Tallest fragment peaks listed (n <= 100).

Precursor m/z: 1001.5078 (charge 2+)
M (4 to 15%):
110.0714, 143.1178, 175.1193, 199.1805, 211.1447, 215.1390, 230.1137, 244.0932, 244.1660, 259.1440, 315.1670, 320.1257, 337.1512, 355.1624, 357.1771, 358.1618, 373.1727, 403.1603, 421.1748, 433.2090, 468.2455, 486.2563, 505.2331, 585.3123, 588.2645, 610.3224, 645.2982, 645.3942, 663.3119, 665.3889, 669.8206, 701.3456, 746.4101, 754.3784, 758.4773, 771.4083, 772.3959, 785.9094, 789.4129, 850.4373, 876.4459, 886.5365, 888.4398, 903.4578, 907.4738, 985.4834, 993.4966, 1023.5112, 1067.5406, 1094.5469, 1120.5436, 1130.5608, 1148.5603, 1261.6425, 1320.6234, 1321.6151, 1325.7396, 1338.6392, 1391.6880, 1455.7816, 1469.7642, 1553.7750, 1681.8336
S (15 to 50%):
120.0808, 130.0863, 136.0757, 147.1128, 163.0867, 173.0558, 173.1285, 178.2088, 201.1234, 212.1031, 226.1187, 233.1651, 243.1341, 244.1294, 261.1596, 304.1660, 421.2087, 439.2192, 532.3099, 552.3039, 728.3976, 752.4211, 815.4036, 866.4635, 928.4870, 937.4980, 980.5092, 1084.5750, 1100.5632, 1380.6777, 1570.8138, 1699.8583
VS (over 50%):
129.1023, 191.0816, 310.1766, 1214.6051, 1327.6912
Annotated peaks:
147.1128 → y1 +K
310.1766 → y2 +Y
439.2192 → y3 +E
552.3039 → y4 +L
665.3889 → y5 +I
752.4211 → y6 +S
866.4635 → y7 +N
937.4980 → y8 +A
1100.5632 → y9 +Y
1214.6051 → y10 +N
1327.6912 → y11 +L
1455.7816 → y12 +K
728.3976 → y12++
1570.8138 → y13 +D
785.9094 → y13++
1699.8583 → y14 +E
850.4373 → y14++
129.1023 → y1-H2O
130.0863 → y1-NH3
421.2087 → y3-H2O
1553.7750 → y13-NH3
1681.8336 → y14-H2O
1320.6234 → b11-NH3
315.1670 → internal-NSI
355.1624 → internal-EDK-H2O
358.1618 → internal-IED
373.1727 → internal-EDK
486.2563 → internal-IEDK
120.0808 → imm(F)
136.0757 → imm(Y)
1321.6151 → b11-NH3 iso1
Assignment: (+42.01)-FIEDKLNYANSILEYK
Confidence in the match: 99%
Matched intensity: 47% | Bond coverage: 14 of 15 | Observed mass: 2001.001 Da | Residues whose order the peaks leave open: F1-I2

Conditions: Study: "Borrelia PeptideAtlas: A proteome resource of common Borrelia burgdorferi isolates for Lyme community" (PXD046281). Source organism: Borreliella burgdorferi. Conditions of this sample: run type: fraction series; strain: B31-5A4; extract: total proteome, high pH reversed-phase fractionation; fraction: fraction 6.